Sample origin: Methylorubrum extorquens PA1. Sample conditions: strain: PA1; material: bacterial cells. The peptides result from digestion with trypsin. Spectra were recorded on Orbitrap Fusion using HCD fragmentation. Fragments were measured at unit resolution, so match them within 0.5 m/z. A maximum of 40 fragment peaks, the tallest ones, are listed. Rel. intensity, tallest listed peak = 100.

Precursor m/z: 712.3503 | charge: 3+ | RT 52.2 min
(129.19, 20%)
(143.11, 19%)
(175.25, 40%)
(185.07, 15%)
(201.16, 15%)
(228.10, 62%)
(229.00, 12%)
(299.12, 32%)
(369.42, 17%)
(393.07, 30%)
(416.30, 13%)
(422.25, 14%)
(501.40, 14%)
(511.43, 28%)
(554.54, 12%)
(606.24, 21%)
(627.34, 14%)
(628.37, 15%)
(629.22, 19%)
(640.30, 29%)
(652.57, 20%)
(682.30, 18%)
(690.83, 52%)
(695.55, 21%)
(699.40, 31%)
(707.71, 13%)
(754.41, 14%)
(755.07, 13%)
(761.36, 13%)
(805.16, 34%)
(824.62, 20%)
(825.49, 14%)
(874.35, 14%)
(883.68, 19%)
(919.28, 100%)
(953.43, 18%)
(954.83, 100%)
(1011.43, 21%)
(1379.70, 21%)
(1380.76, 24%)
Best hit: [+43.0058]-ALAAEEKPEAEEALEQAHR (moderate, 80%); alternatively something unlisted (very weak, 20%)
Fragment ions: [(175.25, "y1"), (228.10, "b2"), (299.12, "b3"), (511.43, "y4"), (628.37, "b6"), (640.30, "y5"), (690.83, "y12++"), (754.41, "y13++"), (824.62, "y7"), (883.68, "y15++"), (919.28, "y16++"), (953.43, "y8"), (954.83, "y17++"), (1011.43, "y18++"), (1379.70, "y12")]